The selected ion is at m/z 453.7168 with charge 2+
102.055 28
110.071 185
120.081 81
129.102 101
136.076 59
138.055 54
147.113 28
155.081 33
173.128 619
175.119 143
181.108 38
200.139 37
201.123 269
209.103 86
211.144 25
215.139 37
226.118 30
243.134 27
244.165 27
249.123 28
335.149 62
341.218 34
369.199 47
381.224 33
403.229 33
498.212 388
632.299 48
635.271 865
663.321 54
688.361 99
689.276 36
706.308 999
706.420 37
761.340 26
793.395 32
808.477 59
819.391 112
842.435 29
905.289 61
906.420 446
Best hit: SLAHYC[Carbamidomethyl]R (99%)
PTMs: carbamidomethylation on C6 | Formula: C38H59N13O11S | Calculated mass: 905.4178 Da | Intensity explained: 80% | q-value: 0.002 | Protein match: Ribulose bisphosphate carboxylase large chain (rbcL, Q3C1J4) | Cleavage: one end was not made by the enzyme
Peak annotations: 110.071 is immonium H, 136.076 is immonium Y, 173.128 is a2, 175.119 is y1, 181.108 is internal AH-CO, 201.123 is b2, 209.103 is internal AH, 244.165 is a3, 335.149 is y2, 498.212 is y3, 635.271 is y4, 689.276 is y5-NH3, 706.308 is y5, 819.391 is y6, 906.420 is parent

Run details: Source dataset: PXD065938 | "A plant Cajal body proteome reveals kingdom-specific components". Taxon: Nicotiana benthamiana. Experimental condition: material: leaf nuclear fractions and isolated Cajal bodies; extract: fluorescence-activated sorted nuclei and particles, crosslink reversed; method: label-free, Orbitrap Exploris 480, top20 HCD; pooled peak list. The peptides come from proteins digested with trypsin. Charge deconvolution was applied to those fragments whose charge was readable.